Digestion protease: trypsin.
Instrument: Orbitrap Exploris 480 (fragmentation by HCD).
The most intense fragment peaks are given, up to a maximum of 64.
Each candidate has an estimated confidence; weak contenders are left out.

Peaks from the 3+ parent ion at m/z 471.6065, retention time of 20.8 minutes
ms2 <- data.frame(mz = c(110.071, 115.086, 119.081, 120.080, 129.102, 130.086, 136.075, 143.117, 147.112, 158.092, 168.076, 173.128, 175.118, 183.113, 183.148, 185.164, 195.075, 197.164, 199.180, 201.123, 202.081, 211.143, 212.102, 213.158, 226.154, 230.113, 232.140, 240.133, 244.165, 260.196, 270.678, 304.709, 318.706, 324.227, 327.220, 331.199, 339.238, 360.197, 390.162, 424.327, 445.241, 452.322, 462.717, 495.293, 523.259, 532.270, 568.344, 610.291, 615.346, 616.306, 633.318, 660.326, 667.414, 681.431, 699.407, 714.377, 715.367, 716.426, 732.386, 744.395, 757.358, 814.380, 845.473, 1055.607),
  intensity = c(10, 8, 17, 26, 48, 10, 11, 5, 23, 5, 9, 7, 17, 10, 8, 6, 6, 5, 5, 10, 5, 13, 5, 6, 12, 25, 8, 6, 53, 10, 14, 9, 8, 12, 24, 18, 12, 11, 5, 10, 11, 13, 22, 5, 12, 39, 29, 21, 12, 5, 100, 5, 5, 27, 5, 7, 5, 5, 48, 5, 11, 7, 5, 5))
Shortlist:
1. TQKPLIVTSNSPK [99%]
PTMs: none | Molecular formula: C62H109N17O20 | Monoisotopic mass: 1411.8035 Da | Explained intensity: 63% | Cleavages seen: 10 of 12 | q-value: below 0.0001 | Neutral mass: 1411.798 Da | Order not fixed by the main ion series: T1-Q2, P4-L5
Fragment ions:
633.32 y6
244.17 y2
732.39 y7
129.10 y1-H2O
532.27 y5
568.34 b5
681.43 b6
230.11 b2
147.11 y1
331.20 y3
211.14 int. PL
452.32 int. KPLI
324.23 int. PLI
339.24 int. KPL
226.15 y2-H2O
445.24 y4
201.12 int. VT
130.09 y1-NH3
183.11 int. VT-H2O
183.15 int. PL-CO
714.38 y7-H2O
173.13 int. VT-CO
213.16 int. IV
185.16 int. IV-CO
1055.61 y10
715.37 y7-NH3
390.16 int. TSNS
845.47 y8
212.10 b2-H2O
202.08 int. SN